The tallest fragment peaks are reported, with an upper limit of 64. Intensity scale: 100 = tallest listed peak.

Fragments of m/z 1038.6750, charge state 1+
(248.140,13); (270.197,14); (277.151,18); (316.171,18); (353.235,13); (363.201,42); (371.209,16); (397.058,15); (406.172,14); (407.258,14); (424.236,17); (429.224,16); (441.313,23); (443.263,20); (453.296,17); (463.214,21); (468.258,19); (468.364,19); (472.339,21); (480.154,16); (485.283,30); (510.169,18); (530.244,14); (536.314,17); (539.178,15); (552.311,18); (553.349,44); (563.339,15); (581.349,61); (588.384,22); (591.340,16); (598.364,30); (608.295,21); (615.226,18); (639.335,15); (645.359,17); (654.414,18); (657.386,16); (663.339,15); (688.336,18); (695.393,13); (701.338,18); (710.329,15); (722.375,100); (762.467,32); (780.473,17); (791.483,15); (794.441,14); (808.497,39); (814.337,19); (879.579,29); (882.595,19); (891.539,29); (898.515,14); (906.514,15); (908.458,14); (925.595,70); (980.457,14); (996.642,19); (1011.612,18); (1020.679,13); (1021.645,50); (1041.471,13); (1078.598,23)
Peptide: RIQSIPLVI (high)
Modifications: none | Calculated mass: 1037.6597 Da | Precursor mass error: +7.7 ppm | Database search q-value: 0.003 | From protein: 26S proteasome regulatory subunit 6B (PSMC4, P43686) | Position in protein: 81-89 | Taxon: Homo sapiens | Measured neutral mass: 1037.668 Da | Residues the ladder does not order: Q3-S4, V8-I9
Labelled peaks: 270.197 b2 | 441.313 y4 | 468.258 b4-NH3 | 485.283 b4 | 581.349 b5-NH3 | 598.364 b5 | 695.393 b6 | 791.483 b7-NH3 | 808.497 b7 | 882.595 y8 | 1020.679 p-H2O | 1021.645 p-NH3

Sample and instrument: Species sampled: Homo sapiens. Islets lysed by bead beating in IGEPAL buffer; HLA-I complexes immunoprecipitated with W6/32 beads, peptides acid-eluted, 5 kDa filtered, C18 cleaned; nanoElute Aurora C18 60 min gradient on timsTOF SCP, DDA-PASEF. Sample details: material: pancreatic islets; clinical group: non-diabetic donor; treatment: none (untreated); extract: HLA class I-bound peptides (W6/32 immunoprecipitation). The experiment did not involve protease digestion of the sample. Data acquired on timsTOF SCP.